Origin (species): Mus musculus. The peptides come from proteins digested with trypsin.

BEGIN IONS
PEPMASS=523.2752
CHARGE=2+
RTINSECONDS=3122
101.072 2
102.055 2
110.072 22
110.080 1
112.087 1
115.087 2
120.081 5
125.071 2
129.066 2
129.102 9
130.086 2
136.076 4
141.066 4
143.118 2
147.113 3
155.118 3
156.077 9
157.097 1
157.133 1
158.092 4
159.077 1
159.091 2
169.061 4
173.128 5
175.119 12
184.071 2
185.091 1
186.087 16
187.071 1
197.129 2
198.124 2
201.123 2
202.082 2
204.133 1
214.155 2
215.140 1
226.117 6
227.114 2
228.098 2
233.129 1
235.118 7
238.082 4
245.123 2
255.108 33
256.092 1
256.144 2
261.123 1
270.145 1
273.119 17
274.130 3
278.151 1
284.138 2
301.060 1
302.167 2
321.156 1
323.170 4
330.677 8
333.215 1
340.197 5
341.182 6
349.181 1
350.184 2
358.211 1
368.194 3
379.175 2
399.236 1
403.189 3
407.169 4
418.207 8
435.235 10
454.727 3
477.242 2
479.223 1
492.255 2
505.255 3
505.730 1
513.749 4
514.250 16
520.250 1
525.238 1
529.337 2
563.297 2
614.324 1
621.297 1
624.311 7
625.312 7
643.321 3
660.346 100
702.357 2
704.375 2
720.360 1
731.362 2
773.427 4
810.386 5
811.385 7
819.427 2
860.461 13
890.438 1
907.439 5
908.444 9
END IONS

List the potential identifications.
ANSIPQPYR, probability 99%

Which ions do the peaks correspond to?
175.119: y1, 435.235: y3, 563.297: y4, 660.346: y5, 330.677: y5(2+), 773.427: y6, 860.461: y7, 186.087: b2, 273.119: b3, 321.156: y2-NH3, 418.207: y3-NH3, 643.321: y5-NH3, 169.061: b2-NH3, 255.108: b3-H2O, 256.092: b3-NH3, 368.194: b4-H2O, 158.092: a2, 245.123: a3, 173.128: int. SI-CO, 184.071: int. NS-H2O, 198.124: int. PQ-CO, 201.123: int. SI, 202.082: int. NS, 226.117: int. PQ, 233.129: int. PY-CO, 261.123: int. PY, 323.170: int. PQP, 101.072: imm(Q), 112.087: imm(R-NH3), 136.076: imm(Y)

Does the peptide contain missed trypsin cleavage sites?
The peptide contains none.

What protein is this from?
Claudin-19 (Cldn19, Q9ET38), residues 192 to 200.

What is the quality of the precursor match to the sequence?
The deviation from the calculated m/z of 523.2749 is +0.6 ppm.